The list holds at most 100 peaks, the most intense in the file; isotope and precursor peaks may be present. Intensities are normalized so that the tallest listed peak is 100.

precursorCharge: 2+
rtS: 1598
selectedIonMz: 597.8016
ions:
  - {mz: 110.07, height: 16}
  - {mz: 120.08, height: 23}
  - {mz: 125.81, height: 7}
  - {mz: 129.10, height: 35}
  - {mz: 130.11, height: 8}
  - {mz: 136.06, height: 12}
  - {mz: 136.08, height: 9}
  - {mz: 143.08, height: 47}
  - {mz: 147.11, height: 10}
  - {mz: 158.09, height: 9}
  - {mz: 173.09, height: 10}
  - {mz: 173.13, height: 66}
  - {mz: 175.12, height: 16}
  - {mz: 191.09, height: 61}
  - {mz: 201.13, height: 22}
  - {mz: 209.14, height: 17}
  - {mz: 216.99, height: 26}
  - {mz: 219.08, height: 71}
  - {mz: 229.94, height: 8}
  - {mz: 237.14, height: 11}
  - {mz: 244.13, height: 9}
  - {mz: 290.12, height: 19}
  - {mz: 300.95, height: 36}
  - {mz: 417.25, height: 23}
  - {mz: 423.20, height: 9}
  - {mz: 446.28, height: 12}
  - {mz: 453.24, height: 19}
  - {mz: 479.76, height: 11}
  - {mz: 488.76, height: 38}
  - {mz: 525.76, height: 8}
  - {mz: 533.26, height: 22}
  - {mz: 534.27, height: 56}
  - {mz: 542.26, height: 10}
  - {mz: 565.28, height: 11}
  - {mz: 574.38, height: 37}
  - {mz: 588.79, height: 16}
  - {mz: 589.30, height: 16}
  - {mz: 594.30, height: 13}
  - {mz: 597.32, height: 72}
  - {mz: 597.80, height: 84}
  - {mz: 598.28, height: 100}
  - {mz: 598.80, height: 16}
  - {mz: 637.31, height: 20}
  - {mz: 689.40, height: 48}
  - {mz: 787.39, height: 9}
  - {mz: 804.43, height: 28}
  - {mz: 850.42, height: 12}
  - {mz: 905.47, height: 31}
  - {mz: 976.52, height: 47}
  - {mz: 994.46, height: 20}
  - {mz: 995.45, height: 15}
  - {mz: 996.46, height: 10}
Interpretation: SMATDN[Deamidated]KTLGR [firm, 99%]
Chemical formula: C47H83N15O19S
Precursor error: +14.7 ppm
Bond coverage: 7 of 10
Ion assignments:
y1-NH3	158.09
y1	175.12
a2	191.09
b2	219.08
b3	290.12
y4	446.28
y8²⁺	453.24
y9-H2O²⁺	479.76
y9²⁺	488.76
y5	574.38
precursor-H2O²⁺	588.79
precursor-H2O²⁺+i	589.30
precursor²⁺	597.80
y6	689.40
y7	804.43
y8	905.47
y9	976.52

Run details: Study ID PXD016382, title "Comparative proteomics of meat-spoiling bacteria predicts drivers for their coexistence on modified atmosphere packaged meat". Sample details: material: bacterial cells; medium: meat simulation medium; time: exponential growth phase. Digestion enzyme: trypsin. For these measurements the instrument was Q Exactive HF-X and fragmentation was done by HCD.